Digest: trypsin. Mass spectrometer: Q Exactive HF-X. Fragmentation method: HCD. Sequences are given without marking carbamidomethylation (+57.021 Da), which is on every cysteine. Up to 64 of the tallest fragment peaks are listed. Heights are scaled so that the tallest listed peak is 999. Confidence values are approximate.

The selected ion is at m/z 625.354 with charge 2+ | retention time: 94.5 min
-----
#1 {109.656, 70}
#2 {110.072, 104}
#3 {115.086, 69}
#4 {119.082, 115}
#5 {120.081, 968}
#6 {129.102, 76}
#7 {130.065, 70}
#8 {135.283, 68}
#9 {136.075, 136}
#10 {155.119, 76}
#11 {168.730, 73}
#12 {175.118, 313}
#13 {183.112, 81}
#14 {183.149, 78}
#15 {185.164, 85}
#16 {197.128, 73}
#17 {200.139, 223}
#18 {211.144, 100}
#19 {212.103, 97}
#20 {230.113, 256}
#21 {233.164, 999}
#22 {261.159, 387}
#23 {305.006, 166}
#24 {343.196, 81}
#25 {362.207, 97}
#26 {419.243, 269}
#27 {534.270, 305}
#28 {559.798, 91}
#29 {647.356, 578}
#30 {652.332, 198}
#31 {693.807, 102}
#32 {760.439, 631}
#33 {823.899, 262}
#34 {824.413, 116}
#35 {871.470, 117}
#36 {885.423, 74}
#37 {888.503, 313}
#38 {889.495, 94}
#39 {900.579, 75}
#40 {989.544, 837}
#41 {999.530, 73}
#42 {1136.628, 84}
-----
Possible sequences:
* LFTQLLDMLR: 0.99
PTMs: none | Formula: C57H96N14O15S | Monoisotopic mass: 1248.6900 Da | Bond coverage: 7 of 9 | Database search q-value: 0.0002 | Neutral mass: 1248.693 Da | Order taken from the database: L1-F2, M8-L9
Ion assignments:
m/z 233.164: a2
m/z 120.081: imm(F)
m/z 989.544: y8
m/z 760.439: y6
m/z 647.356: y5
m/z 261.159: b2
m/z 175.118: y1
m/z 888.503: y7
m/z 534.270: y4
m/z 419.243: y3
m/z 230.113: int(TQ)
m/z 871.470: y7-17
m/z 362.207: b3
m/z 212.103: int(TQ-18)
m/z 559.798: y9-18^2
m/z 343.196: int(TQL)